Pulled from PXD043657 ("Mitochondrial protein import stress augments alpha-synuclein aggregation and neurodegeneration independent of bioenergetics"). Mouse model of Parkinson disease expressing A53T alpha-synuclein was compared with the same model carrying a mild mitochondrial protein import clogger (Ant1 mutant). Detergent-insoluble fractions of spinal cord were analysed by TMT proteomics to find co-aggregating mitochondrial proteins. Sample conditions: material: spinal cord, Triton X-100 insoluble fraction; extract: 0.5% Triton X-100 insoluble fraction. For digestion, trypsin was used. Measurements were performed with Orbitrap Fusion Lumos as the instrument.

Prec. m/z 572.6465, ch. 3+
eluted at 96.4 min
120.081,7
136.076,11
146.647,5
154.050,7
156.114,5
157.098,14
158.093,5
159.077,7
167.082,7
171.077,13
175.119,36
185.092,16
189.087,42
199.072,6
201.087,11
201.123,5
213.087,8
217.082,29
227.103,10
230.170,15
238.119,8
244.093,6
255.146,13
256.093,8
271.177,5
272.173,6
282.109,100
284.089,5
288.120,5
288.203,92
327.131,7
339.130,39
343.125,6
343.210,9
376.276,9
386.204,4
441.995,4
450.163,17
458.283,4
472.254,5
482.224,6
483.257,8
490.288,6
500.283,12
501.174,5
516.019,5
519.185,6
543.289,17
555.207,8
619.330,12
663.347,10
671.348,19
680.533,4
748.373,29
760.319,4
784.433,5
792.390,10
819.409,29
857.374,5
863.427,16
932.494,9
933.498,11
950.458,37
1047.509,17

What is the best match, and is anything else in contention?
(tmt)-PYEEALLQAEAPR (secure, 99%)

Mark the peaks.
immonium Y = 136.076 | y1-17 = 158.093 | y1 = 175.119 | tag ion = 230.170 | y2-17 = 255.146 | y2 = 272.173 | y3 = 343.210 | y4 = 472.254 | b2 = 490.288 | y5 = 543.289 | b3 = 619.330 | y6 = 671.348 | b4 = 748.373 | y7 = 784.433 | b5 = 819.409 | b6 = 932.494

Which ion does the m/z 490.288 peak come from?
Peak at m/z 490.288, assigned b2: the first 2 residues (PY), charge 1+.

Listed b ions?
b2, b3, b4, b5 and b6.